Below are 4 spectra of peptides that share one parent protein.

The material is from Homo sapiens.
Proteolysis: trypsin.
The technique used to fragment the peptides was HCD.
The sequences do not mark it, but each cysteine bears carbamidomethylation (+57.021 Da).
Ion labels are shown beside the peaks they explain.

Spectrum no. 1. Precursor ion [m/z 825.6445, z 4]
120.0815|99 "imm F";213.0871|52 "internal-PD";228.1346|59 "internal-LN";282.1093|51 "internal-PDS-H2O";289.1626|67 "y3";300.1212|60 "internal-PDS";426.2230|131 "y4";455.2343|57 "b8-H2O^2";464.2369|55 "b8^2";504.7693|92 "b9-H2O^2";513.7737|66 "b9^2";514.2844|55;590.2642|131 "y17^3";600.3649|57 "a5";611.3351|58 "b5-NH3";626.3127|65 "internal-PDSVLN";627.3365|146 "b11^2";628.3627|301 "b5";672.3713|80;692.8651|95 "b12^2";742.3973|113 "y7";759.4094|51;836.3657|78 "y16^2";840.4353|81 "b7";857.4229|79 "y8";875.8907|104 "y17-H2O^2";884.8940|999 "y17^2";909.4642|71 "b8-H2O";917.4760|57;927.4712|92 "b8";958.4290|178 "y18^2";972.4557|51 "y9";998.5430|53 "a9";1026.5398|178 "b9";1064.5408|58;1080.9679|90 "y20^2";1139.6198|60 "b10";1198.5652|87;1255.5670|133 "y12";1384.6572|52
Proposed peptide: QRFPVPDSVLNMFPGTEEGPEDDSTKHGGR
Assignment confidence: very high, 98%

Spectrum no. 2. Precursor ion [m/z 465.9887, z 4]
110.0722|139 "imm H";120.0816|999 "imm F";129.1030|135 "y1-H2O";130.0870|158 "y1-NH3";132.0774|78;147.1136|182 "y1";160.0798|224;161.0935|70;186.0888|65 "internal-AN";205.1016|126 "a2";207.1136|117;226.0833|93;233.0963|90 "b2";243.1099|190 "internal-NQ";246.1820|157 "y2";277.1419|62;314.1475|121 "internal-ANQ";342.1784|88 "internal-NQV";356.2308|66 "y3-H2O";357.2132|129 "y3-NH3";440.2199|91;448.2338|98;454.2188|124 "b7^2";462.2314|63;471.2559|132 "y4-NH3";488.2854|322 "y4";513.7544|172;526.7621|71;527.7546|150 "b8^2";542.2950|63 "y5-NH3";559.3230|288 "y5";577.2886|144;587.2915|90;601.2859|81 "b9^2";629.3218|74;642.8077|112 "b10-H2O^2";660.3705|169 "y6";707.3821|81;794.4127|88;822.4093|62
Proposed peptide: MTSFHRFFFTANQVK
Assignment confidence: very high, 99%

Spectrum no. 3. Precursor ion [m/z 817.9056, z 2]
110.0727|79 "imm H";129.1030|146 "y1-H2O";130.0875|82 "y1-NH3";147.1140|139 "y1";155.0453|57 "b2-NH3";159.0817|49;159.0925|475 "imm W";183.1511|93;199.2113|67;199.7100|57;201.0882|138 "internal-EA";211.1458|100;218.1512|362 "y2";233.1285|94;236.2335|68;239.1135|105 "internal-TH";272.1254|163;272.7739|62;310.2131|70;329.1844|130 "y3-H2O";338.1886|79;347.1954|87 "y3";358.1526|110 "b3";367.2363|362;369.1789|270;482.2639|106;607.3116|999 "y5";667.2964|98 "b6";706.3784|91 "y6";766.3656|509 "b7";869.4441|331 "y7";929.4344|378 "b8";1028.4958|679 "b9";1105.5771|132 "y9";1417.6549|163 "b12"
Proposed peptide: GNWATHVYVPYEAK
Assignment confidence: very high, 99%

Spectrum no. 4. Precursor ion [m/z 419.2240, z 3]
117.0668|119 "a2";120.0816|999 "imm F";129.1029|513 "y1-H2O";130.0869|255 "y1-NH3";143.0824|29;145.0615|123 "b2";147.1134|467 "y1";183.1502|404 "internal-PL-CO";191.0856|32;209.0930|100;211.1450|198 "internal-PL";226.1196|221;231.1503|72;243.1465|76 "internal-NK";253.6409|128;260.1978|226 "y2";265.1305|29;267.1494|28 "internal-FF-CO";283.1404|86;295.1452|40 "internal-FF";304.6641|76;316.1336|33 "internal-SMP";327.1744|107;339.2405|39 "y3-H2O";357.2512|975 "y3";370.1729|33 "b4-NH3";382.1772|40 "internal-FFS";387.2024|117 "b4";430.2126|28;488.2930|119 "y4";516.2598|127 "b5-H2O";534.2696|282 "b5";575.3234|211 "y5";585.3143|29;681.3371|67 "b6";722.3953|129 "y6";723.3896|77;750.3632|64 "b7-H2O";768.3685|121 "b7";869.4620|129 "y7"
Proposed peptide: SGNKFFSMPLK
Assignment confidence: very high, 99%

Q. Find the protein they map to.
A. U6 snRNA phosphodiesterase 1 (USB1, Q9BQ65).

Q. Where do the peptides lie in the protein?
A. QRFPVPDSVLNMFPGTEEGPEDDSTKHGGR (41-70), GNWATHVYVPYEAK (79-92), MTSFHRFFFTANQVK (145-159), SGNKFFSMPLK (255-265).

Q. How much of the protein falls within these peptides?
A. 26% (70 of 265 residues).